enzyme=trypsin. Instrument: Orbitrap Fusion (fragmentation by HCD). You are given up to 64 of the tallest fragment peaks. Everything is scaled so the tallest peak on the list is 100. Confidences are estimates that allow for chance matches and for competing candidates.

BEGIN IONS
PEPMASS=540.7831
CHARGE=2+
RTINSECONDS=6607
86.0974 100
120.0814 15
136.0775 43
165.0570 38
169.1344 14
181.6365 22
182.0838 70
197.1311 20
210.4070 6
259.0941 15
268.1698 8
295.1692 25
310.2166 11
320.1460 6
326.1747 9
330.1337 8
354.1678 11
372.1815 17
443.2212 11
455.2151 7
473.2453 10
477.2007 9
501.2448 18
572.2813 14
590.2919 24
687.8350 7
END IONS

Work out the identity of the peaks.
182.0838 y1 +Y
295.1692 y2 +L
259.0941 b2 +EE
372.1815 b3 +L
590.2919 b5 +FA
354.1678 b3-H2O
501.2448 b4-H2O
572.2813 b5-H2O
169.1344 PV-CO internal
197.1311 PV internal
268.1698 APV internal
310.2166 PVL internal
86.0974 imm. L/I
120.0814 imm. F
136.0775 imm. Y

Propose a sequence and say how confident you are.
EELFAPVLY (confidence 0.99)

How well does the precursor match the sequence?
The theoretical value, m/z 540.7842, yields a relative error of -2.1 ppm.

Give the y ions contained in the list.
y1 and y2.

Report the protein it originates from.
Aldehyde dehydrogenase family 7 member B4 (ALDH7B4, Q9SYG7), residues 395 to 403.

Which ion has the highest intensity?
m/z 86.0974 is due to imm. L/I, that is, the immonium ion of leucine or isoleucine.